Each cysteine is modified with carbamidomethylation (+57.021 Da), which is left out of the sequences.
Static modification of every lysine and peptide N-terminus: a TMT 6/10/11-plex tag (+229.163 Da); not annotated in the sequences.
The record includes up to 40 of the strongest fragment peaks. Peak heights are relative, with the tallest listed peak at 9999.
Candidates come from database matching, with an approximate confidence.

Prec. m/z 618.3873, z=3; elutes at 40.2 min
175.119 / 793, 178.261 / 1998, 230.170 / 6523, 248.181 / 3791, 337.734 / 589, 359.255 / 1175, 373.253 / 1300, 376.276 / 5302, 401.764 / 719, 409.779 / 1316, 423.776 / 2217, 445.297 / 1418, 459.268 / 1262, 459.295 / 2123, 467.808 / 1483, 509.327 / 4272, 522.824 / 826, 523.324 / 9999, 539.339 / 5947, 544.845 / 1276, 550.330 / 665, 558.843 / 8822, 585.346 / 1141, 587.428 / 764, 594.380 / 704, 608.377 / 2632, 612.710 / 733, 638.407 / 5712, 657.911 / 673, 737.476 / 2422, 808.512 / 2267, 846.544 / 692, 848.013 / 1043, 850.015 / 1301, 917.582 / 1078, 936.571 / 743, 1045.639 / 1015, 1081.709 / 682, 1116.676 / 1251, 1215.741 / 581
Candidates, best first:
1) KSATAQAVVYK	99%
Chemical formula: C76[13C]12H148N17[15N]3O22; Monoisotopic mass: 1852.1391 Da; Precursor error: +0.5 ppm; Share of listed intensity explained: 72%; Organism: Cricetulus griseus; Neutral mass: 1852.140 Da
Marked peaks: 230.170 [tag ion], 337.734 [b2(2+)], 373.253 [b3(2+)], 376.276 [y1], 423.776 [b4(2+)], 459.295 [b5(2+)], 523.324 [b6(2+)], 539.339 [y2], 550.330 [b7-NH3(2+)], 558.843 [b7(2+)], 587.428 [b1], 608.377 [b8(2+)], 612.710 [precursor-NH3(3+)], 638.407 [y3], 657.911 [b9(2+)], 737.476 [y4], 808.512 [y5], 846.544 [b4], 917.582 [b5], 936.571 [y6], 1045.639 [b6], 1116.676 [b7], 1215.741 [b8]

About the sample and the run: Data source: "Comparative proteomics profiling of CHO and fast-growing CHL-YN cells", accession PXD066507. Species sampled: Cricetulus griseus. Experimental condition: tmt channels: CHO-K1-IgG cells, CHL-YN-IgG cells, lung tissue (triplicates); fraction: 24. The proteins had been digested by trypsin. The mass spectrometer used was Orbitrap Fusion Lumos, with HCD as the fragmentation method.